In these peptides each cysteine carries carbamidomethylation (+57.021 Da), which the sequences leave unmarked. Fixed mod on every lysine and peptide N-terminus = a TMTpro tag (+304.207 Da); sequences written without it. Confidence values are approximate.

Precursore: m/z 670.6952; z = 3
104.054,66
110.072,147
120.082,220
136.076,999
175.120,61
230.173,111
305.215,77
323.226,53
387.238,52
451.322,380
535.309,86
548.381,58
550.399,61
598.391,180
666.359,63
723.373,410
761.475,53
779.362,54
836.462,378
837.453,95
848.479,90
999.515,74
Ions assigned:
y1	451.322
y2	598.391
y4	848.479
b2	535.309
b3	666.359
b4	723.373
b5	836.462
b6	999.515
imm(M)	104.054
imm(F)	120.082
imm(Y)	136.076
tag ion	305.215
Rank 1: TEMGLYYSYFK
Probability correct: 0.99
Modified residues: only the fixed ones; Molecular formula: C83[13C]14H142N14[15N]4O25S; Precursor mass error: +8.6 ppm; Explained intensity: 80%; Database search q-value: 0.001; Precursor neutral mass: 2009.064 Da

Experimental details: Derived from Mus musculus. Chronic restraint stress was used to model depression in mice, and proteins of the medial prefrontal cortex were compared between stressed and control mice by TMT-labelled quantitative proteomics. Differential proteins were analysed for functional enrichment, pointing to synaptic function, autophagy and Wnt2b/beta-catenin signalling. Conditions of this sample: material: medial prefrontal cortex. Digestion protease: trypsin. Instrument used: Orbitrap Fusion Lumos.